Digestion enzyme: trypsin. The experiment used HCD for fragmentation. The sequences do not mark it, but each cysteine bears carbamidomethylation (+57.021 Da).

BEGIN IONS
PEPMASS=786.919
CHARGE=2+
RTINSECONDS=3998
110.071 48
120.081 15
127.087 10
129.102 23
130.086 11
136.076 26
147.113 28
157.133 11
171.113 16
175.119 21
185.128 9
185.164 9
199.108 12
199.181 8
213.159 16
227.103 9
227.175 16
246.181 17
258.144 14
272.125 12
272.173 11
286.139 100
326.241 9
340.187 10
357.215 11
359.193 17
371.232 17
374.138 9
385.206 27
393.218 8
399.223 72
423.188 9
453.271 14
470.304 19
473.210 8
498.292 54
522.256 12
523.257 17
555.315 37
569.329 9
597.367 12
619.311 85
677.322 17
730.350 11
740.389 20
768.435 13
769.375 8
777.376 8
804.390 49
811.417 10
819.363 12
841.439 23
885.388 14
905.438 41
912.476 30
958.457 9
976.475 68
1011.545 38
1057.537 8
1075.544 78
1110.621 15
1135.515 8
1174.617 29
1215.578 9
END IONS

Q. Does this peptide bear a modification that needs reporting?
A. Yes, the following: oxidation on M13.

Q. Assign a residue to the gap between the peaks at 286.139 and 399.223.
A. That is a gap of 113.084, so it matches leucine or isoleucine (L/I) (residue mass 113.084).

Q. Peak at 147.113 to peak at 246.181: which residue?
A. A gap of 99.068 fits valine (V), residue mass 99.068.

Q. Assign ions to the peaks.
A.
y1 +K: 147.11
y2 +V: 246.18
y3 +M(+15.99): 393.22
y4 +E: 522.26
y5 +P: 619.31
y7 +GQ: 804.39
y8 +T: 905.44
y9 +A: 976.48
y10 +V: 1075.54
y11 +V: 1174.62
b3 +GDI: 286.14
b4 +L: 399.22
b5 +V: 498.29
y1-H2O: 129.10
y1-NH3: 130.09
y5-CH4SO: 555.32
y6-NH3: 730.35
y7-CH4SO: 740.39
y8-CH4SO: 841.44
y9-CH4SO: 912.48
y9-H2O: 958.46
y10-CH4SO: 1011.55
y10-H2O: 1057.54
y11-CH4SO: 1110.62
a3: 258.14
internal VA: 171.11
internal LV-CO: 185.16
internal PE-CO: 199.11
internal IL-CO: 199.18
internal LV: 213.16
internal PE: 227.10
internal IL: 227.18
internal ILV: 326.24
internal PEM(+15.99): 374.14

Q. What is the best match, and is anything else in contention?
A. {"GDILVVATGQPEM(+15.99)VK": 0.98}

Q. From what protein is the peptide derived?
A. C-1-tetrahydrofolate synthase, cytoplasmic (Mthfd1, Q922D8), residues 209 to 223.